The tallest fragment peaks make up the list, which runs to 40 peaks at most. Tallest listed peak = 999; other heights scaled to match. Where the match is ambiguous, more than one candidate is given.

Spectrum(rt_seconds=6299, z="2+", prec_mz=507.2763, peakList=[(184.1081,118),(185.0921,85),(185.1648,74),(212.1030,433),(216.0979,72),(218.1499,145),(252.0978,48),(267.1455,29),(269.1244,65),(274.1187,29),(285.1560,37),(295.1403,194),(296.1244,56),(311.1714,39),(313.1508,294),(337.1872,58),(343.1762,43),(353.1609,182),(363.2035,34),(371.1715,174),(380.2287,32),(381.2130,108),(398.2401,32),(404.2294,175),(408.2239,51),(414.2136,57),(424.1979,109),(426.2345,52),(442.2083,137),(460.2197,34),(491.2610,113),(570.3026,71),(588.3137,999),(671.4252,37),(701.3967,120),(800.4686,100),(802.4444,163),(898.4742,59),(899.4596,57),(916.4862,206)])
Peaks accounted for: a2 184.1081 | internal-PS 185.0921 | b2 212.1030 | internal-NT 216.0979 | y2 218.1499 | internal-SW 274.1187 | a3 285.1560 | b3-18 295.1403 | b3-17 296.1244 | b3 313.1508 | internal-PSW-18 353.1609 | internal-PSW 371.1715 | a4 398.2401 | y3 404.2294 | b4-18 408.2239 | b4 426.2345 | internal-PSWA 442.2083 | y4 491.2610 | y5-18 570.3026 | y5 588.3137 | y6 701.3967 | y7 802.4444 | y8-18 898.4742 | y8-17 899.4596 | y8 916.4862
Suggested sequence: PNTLPSWAK (confident, 99%)
Modifications: none
Explained intensity: 82%
Backbone bonds with an ion: 7 of 8
Source protein: Branched-chain-amino-acid aminotransferase (ilvE, Q8KC21)
Location: 149-157
Measured neutral mass: 1012.538 Da
Order taken from the database: A8-K9

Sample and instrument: Species of origin: Chlorobaculum tepidum TLS. Digest: trypsin. Fragmentation used: HCD.